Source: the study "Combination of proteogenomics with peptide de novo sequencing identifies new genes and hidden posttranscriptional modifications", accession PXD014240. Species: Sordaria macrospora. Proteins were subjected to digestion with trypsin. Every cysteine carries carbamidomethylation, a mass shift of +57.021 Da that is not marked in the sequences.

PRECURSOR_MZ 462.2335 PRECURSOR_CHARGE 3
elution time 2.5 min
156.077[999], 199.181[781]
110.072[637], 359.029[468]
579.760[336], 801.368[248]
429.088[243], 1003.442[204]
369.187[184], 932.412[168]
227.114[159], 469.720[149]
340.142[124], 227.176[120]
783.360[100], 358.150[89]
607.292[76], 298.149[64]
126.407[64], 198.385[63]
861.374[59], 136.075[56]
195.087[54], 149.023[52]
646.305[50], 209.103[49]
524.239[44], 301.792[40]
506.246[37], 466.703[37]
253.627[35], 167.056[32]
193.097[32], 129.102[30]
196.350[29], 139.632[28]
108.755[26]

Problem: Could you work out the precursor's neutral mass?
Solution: 1383.679 Da = 3 × (m/z − 1.00728).

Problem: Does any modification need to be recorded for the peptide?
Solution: None to report.

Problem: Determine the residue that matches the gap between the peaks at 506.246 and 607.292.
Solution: Subtraction gives 101.046, which matches the residue mass of threonine (T) (101.048).

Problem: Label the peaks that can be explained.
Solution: {"y1": 156.077, "y2": 227.114, "y3": 298.149, "y4": 369.187, "y5": 506.246, "y5++": 253.627, "y6": 607.292, "y8": 801.368, "y9++": 469.720, "y11++": 579.760, "b2": 227.176, "y2-H2O": 209.103, "y8-H2O": 783.360, "a2": 199.181, "internal-HG": 195.087, "internal-GYH": 358.150, "imm(H)": 110.072, "imm(Y)": 136.075}

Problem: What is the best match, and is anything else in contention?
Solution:
  LIGYHGHTHAAAH [firm, 99%]

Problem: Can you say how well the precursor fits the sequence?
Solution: Using the theoretical m/z of 462.2338, one obtains an error of -0.7 ppm.

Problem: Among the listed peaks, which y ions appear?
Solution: y1, y2, y3, y4, y5, y6, y8, y9 and y11.

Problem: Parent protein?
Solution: Uncharacterized protein (SMACR_01327, A0A8S8ZUZ6), residues 329 to 341.